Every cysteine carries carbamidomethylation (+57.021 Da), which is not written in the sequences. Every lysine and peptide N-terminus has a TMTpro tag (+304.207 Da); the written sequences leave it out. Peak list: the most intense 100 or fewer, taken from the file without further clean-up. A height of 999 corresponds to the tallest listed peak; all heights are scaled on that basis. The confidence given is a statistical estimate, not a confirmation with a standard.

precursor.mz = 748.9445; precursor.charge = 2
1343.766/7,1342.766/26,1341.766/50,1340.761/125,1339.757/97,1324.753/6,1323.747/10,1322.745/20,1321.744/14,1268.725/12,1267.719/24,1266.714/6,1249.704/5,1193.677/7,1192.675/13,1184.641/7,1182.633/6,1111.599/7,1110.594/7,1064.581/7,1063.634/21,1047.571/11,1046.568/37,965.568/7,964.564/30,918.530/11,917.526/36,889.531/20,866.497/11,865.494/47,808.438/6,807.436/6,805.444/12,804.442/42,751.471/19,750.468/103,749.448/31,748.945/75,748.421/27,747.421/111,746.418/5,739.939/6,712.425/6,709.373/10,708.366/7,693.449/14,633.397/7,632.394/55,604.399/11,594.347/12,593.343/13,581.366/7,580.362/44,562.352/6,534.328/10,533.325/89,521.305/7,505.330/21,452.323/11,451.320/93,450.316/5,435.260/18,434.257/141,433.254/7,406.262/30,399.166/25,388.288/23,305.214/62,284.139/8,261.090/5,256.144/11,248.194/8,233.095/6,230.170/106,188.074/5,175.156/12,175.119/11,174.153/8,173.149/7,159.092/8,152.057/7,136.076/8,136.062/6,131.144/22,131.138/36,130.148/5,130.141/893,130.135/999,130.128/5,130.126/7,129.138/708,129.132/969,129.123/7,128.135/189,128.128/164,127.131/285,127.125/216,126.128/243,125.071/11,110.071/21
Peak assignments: y1 (451.320); y2 (580.362); y3 (693.449); y5 (865.494); y5^2 (433.254); y6 (964.564); y7 (1063.634); b1 (434.257); b2 (533.325); b3 (632.394); b5 (804.442); b6 (917.526); b7 (1046.568); y2-H2O (562.352); a1 (406.262); a2 (505.330); a3 (604.399); a6 (889.531); parent-H2O^2 (739.939); parent^2 (748.945); cleaved tag (305.214); reporter ion (126.128); reporter ion (127.125); reporter ion (127.131); reporter ion (128.128); reporter ion (128.135); reporter ion (129.132); reporter ion (129.138); reporter ion (130.128); reporter ion (130.135); reporter ion (130.141); reporter ion (130.148); reporter ion (131.138); reporter ion (131.144); b1 iso1 (435.260); y1 iso1 (452.323); b2 iso1 (534.328); y2 iso1 (581.366); b3 iso1 (633.397); parent^2 iso1 (749.448); b5 iso1 (805.444); y5 iso1 (866.497); b6 iso1 (918.530); y6 iso1 (965.568); b7 iso1 (1047.571)
Sequence: EVVDGLEK
Reliability: confident
Mods: only the fixed ones | Precursor mass error: +0.1 ppm | Protein: Catechol O-methyltransferase (COMT, P21964) | Organism: Homo sapiens | Measured neutral mass: 1495.874 Da | Residues whose order the peaks leave open: D4-G5

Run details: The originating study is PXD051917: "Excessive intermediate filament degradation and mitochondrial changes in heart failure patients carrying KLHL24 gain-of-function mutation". Organism(s): Homo sapiens. The protease here was trypsin. These are HCD spectra acquired on Orbitrap Exploris 480.